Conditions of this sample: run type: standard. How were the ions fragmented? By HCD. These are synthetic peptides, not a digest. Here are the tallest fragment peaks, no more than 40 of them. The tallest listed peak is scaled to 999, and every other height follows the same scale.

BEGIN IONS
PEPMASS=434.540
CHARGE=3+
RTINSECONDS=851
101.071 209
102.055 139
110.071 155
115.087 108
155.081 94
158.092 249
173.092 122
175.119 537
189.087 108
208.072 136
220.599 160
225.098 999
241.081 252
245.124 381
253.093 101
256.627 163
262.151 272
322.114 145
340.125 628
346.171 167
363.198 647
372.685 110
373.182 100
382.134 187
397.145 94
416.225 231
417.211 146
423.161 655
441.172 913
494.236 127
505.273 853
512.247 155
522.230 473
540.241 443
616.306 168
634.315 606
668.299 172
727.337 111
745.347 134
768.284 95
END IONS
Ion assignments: immonium Q = 101.071, immonium E = 102.055, immonium H = 110.071, int. AT-H2O = 155.081, y1-NH3+ = 158.092, int. AT = 173.092, y1+ = 175.119, int. TS = 189.087, b2+ = 225.098, y2-NH3+ = 245.124, int. HD = 253.093, y2+ = 262.151, b3-H2O+ = 322.114, b3+ = 340.125, y3-NH3+ = 346.171, y3+ = 363.198, y7-H2O++ = 372.685, y4-H2O+ = 416.225, y4-NH3+ = 417.211, b4-H2O+ = 423.161, b4+ = 441.172, y5+ = 505.273, a5+ = 512.247, b5-H2O+ = 522.230, b5+ = 540.241, y6-H2O+ = 616.306, y6+ = 634.315, b6+ = 668.299, y7-NH3+ = 745.347
Ranked matches: {"SHDTVQEAATSR": "99%"}
Formula: C51H84N18O22
Calculated monoisotopic mass: 1300.6008 Da
Matched intensity: 87%
Bond coverage: 9 of 11
Neutral mass: 1300.598 Da